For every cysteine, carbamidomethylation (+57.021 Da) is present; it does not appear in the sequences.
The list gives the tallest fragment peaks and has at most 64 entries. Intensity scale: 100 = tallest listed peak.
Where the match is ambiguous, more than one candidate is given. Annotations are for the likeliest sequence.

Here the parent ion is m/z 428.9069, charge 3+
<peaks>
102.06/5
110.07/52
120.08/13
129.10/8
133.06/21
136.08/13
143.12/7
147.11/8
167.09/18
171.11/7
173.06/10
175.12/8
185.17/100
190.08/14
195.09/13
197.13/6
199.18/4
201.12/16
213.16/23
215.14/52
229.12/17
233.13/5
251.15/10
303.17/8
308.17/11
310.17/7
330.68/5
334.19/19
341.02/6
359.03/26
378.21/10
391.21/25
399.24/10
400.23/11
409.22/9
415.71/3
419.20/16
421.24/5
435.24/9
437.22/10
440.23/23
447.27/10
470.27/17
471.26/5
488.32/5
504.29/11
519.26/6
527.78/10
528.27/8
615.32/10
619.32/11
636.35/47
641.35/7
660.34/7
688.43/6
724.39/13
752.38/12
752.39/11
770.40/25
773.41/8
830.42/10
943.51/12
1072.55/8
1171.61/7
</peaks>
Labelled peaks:
133.06 y1
190.08 y2
303.17 y3
440.23 y4
636.35 y6
773.41 y7
830.42 y8
415.71 y8^2
943.51 y9
1072.55 y10
1171.61 y11
213.16 b2
173.06 y2-NH3
619.32 y6-NH3
527.78 y10-H2O^2
528.27 y10-NH3^2
185.17 a2
143.12 int LG-CO
167.09 int GH-CO
171.11 int LG
195.09 int GH
197.13 int PV
201.12 int VE-CO
229.12 int VE
251.15 int HL
308.17 int LGH
334.19 int HPV
391.21 int GHPV
437.22 int ELGH
504.29 int PVHLG
102.06 Imm-E
110.07 Imm-H
Interpretation: LVELGHPVHLGN
Reliability: 0.99
Modified residues: none
Monoisotopic mass: 1283.6986 Da
Bonds covered: 10 of 11
Protein match: Uncharacterized protein (SMACR_06411, A0A8S8ZEP7)
Position in protein: 214-225
Order taken from the database: P7-V8

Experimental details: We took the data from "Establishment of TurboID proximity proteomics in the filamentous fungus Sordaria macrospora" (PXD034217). Taxonomy: Sordaria macrospora. Experimental condition: material: mycelium; medium: Sordaria Westergaard's medium with 50 nM biotin and 40 mg/L arginine; time: 4 days growth; treatment: biotin boost 10 µM, 30 min; extract: biotin affinity purification (Strep-Tactin). The proteins had been digested by trypsin. Acquisition was done on Q Exactive HF. The peak lists were processed by MaxQuant, which moves fragments of known charge to their 1+ m/z.